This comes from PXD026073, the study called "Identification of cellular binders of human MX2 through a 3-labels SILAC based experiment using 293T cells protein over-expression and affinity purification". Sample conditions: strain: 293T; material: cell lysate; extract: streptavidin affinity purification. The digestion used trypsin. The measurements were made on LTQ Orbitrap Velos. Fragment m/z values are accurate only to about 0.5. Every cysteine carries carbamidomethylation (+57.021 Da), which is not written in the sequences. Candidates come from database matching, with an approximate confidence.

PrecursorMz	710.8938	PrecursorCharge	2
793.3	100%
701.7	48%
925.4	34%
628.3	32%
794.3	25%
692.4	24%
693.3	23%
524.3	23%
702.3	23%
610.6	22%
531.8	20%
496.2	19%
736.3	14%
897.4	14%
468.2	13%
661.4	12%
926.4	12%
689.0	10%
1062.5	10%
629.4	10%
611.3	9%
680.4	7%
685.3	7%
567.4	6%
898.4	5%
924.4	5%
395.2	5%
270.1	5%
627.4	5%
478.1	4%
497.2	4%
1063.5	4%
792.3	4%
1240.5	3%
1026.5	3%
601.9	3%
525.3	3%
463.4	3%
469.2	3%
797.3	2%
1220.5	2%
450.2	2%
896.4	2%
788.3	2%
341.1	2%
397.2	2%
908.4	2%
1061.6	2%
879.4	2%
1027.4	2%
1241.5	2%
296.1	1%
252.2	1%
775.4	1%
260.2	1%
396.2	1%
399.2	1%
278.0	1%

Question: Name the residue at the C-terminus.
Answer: Residue: arginine (R).

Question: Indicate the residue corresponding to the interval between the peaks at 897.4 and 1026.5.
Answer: The gap equals 129.1 and corresponds to glutamate (E), which has a residue mass of 129.0.

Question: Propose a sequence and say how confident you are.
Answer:
  VTSAHK[Label:2H(4)]GPDETLR[Label:13C(6)] 0.99

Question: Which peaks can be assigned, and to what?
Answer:
| m/z | ion |
|---|---|
| 270.1 | b3-H2O |
| 341.1 | b4-H2O |
| 395.2 | y3 |
| 396.2 | y3 M+1 |
| 463.4 | y8(2+) |
| 468.2 | a5 |
| 478.1 | b5-H2O |
| 496.2 | b5 |
| 497.2 | b5 M+1 |
| 524.3 | y4 |
| 525.3 | y4 M+1 |
| 531.8 | y9(2+) |
| 567.4 | y10(2+) |
| 601.9 | y11-H2O(2+) |
| 611.3 | b6-NH3 |
| 628.3 | b6 |
| 629.4 | b6 M+1 |
| 661.4 | y12(2+) |
| 685.3 | b7 |
| 701.7 | prec-H2O(2+) |
| 736.3 | y6 |
| 793.3 | y7 |
| 794.3 | y7 M+1 |
| 879.4 | b9-H2O |
| 897.4 | b9 |
| 898.4 | b9 M+1 |
| 925.4 | y8 |
| 926.4 | y8 M+1 |
| 1026.5 | b10 |
| 1027.4 | b10 M+1 |
| 1062.5 | y9 |
| 1063.5 | y9 M+1 |
| 1220.5 | y11 |
| 1240.5 | b12 |
| 1241.5 | b12 M+1 |

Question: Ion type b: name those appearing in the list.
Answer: b5, b6, b7, b9, b10 and b12.

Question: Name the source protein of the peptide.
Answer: Bifunctional phosphoribosylaminoimidazole carboxylase/phosphoribosylaminoimidazole succinocarboxamide synthetase (PAICS, P22234), residues 299 to 311.